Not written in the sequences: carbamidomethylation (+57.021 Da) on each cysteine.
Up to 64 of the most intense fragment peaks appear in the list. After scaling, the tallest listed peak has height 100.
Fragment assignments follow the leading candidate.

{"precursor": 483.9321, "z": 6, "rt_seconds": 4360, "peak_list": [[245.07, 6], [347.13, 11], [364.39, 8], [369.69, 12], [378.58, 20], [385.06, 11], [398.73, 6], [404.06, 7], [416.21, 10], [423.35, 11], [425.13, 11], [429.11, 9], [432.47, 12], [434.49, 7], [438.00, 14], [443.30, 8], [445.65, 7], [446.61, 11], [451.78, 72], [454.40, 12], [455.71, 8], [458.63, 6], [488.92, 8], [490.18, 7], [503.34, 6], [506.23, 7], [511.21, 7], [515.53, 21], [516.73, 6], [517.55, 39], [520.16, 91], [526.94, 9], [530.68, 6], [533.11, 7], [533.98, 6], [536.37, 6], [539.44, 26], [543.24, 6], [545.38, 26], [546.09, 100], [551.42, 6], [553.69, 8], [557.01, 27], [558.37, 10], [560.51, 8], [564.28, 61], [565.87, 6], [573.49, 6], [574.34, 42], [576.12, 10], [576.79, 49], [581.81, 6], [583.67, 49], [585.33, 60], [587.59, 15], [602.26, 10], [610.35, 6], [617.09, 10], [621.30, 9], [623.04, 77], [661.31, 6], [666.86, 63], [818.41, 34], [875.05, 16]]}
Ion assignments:
y4: 432.47
y5: 503.34
y7²⁺: 398.73
y12²⁺: 661.31
y15³⁺: 585.33
y16³⁺: 623.04
b8²⁺: 451.78
b9²⁺: 517.55
b13³⁺: 526.94
b15³⁺: 583.67
b16³⁺: 621.30
Candidate peptides:
1. DKARGNLFMIDRCGLLLERHAKIAT [strong, 90%]
Modifications: only the fixed ones
Error: +0.3 ppm
Share of listed intensity explained: 27%
From protein: NAD-dependent malic enzyme (mae2, P40375)
Protein's organism: Schizosaccharomyces pombe
Measured neutral mass: 2897.549 Da

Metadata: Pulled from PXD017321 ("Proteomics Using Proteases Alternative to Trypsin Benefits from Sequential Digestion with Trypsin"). The sample comes from Schizosaccharomyces pombe OY26. The spectra come from LTQ Orbitrap Elite, and fragmentation was by CID. Fragment masses are of low resolution, good to about 0.5 m/z.